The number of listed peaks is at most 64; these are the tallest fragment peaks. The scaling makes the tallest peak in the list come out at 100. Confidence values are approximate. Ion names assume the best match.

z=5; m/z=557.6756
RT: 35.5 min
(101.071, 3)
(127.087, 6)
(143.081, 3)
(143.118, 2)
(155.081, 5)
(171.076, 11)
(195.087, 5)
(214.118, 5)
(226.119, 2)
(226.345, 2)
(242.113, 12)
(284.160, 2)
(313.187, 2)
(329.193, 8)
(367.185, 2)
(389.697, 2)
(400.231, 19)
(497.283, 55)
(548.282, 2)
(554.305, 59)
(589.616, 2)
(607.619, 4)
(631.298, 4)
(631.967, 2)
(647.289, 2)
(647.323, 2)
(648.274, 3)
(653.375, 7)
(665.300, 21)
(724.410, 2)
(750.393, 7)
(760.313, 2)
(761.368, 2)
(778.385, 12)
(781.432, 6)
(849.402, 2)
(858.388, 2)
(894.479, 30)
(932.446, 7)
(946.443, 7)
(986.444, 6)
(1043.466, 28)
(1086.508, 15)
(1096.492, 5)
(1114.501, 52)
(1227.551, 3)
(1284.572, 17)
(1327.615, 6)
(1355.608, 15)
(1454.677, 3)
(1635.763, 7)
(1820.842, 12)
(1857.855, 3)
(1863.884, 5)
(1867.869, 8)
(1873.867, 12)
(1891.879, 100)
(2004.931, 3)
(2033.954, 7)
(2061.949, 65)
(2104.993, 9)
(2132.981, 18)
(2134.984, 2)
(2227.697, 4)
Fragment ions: 329.193 y3 +GPR | 400.231 y4 +A | 497.283 y5 +P | 554.305 y6 +G | 653.375 y7 +V | 195.087 b2 +GH | 665.300 b7 | 778.385 b8 +L | 389.697 b8^2 | 647.289 b7-H2O | 648.274 b7-NH3 | 647.323 b14-NH3^2 | 750.393 a8 | 127.087 internal PG-CO | 155.081 internal PG | 226.119 internal GAP | 101.071 imm Q
Top hit: GHN[+0.9840]GLQGLPGLAGHHGDQ[+0.9840]GAPGTVGPAGPR
Probability correct: 60%
Alternative assignments: GHN[+0.9840]GLQGLPGLAGHHGDQGAPGTVGPAGPR picked at isotope +1 [15%]; GHNGLQ[+0.9840]GLPGLAGHHGDQ[+0.9840]GAPGTVGPAGPR [10%]
Protein match: Collagen type I alpha 2 chain (COL1A2, A0A8C6E6G6) | Position in protein: 1022-1051 | Measured neutral mass: 2783.342 Da

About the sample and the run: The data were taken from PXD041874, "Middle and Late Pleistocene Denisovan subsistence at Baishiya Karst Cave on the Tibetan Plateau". Palaeoproteomic (ZooMS and shotgun LC-MS/MS) study of the Pleistocene faunal assemblage from a cave on the Tibetan Plateau, used to identify animal taxa and a hominin rib and to study Denisovan subsistence. Modern reference bones of mammal species living in or around the Tibetan Plateau were analysed by LC-MS/MS to build a collagen peptide reference database for taxonomic identification. Bone powder (10-30 mg) extracted with ammonium bicarbonate at 65 °C and/or HCl demineralization, trypsin digestion, C18 ZipTip clean-up; EASY-nLC 1200, 77 min gradient, Orbitrap Exploris 480, data-dependent HCD MS/MS. The sample: material: bone; setting: modern reference specimen. Cleavage enzyme: trypsin. Acquisition was done on Orbitrap Exploris 480.